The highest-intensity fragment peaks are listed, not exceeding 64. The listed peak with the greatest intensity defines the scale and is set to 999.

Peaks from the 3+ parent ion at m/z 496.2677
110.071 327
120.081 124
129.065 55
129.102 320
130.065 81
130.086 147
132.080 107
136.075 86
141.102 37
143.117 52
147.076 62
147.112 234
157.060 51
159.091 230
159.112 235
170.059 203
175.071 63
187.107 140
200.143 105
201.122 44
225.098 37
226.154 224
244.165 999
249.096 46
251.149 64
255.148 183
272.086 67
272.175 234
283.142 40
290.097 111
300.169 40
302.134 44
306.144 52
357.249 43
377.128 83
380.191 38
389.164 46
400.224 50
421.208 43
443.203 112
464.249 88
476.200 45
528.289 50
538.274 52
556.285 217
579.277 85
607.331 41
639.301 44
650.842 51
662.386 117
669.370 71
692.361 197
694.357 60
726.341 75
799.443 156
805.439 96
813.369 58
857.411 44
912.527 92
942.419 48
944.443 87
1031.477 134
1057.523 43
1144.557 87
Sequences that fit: {"VSSSDVLHSFALPK": "very high, 99%"}
Calculated mass: 1485.7827 Da; Mass error: -1.0 ppm; Matched intensity: 54%; Observed mass: 1485.781 Da; Specificity: one end was not made by the enzyme; Residues the ladder does not order: S4-D5, S9-A11
Peaks accounted for: 244.165 -> y2, 110.071 -> immonium H, 129.102 -> y1-H2O, 159.112 -> a2, 147.112 -> y1, 226.154 -> y2-H2O, 799.443 -> y7, 130.086 -> y1-NH3, 187.107 -> b2, 120.081 -> immonium F, 662.386 -> y6, 443.203 -> int HSFA, 290.097 -> int SSD, 912.527 -> y8, 377.128 -> int SSSD, 272.086 -> int SSD-H2O, 694.357 -> y13++, 306.144 -> int SFA, 650.842 -> y12++, 400.224 -> y7++, 389.164 -> int SSDV, 476.200 -> b5, 302.134 -> int SDV, 357.249 -> y3, 607.331 -> y11++

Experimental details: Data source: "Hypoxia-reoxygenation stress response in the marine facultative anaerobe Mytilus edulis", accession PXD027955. The biological source of the sample is Mytilus edulis. Experimental condition: material: digestive gland mitochondria; extract: phosphoprotein enrichment; treatment: hypoxia-reoxygenation (10 min anoxia, 15 min reoxygenation). The digesting enzyme was trypsin. MS instrument: Q Exactive.